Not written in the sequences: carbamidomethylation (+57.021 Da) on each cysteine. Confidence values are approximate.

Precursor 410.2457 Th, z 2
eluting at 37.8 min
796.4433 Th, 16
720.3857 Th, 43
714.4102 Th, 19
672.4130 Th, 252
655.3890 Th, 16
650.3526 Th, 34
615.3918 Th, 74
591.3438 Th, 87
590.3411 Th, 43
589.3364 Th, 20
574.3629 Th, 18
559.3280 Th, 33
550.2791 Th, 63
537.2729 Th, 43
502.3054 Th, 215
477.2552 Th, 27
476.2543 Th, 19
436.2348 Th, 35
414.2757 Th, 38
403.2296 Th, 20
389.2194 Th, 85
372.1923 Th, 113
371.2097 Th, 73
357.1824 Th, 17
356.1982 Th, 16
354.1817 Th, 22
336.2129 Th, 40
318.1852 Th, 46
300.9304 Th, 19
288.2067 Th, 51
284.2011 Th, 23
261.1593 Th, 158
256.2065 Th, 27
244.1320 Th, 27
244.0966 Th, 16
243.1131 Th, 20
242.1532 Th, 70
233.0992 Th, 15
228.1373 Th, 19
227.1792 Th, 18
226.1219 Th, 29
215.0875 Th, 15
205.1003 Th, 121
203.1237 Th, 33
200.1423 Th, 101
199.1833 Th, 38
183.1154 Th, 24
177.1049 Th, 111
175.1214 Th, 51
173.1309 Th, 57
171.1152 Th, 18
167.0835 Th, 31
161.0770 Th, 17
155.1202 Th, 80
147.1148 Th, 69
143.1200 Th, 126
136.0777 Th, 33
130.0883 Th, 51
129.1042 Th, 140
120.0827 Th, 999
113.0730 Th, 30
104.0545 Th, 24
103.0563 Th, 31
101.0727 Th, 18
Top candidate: FGIIQNK
Confidence: 99%
PTMs: none
Molecular formula: C38H62N10O10
Calculated monoisotopic mass: 818.4650 Da
Precursor mass error: +14.4 ppm
Order not shown by the fragments: none
Peak identities:
- immonium Q, 101.0727
- immonium F, 120.0827
- y1-18, 129.1042
- y1-17, 130.0883
- internal GI-28, 143.1200
- y1, 147.1148
- internal GI, 171.1152
- a2, 177.1049
- internal II-28, 199.1833
- b2, 205.1003
- internal II, 227.1792
- internal IQ, 242.1532
- internal QN, 243.1131
- y2-17, 244.1320
- y2, 261.1593
- internal GII, 284.2011
- b3, 318.1852
- internal IQN, 356.1982
- y3-18, 371.2097
- y3-17, 372.1923
- y3, 389.2194
- y4, 502.3054
- b5, 559.3280
- y5, 615.3918
- y6-17, 655.3890
- y6, 672.4130

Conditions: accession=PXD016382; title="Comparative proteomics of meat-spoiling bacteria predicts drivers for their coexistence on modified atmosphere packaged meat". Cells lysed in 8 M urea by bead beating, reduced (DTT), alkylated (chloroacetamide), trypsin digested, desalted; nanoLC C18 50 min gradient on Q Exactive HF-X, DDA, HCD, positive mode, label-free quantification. Conditions of this sample: material: bacterial cells; medium: meat simulation medium; time: exponential growth phase. The digestion used trypsin. The instrument was Q Exactive HF-X, and the fragmentation method was HCD.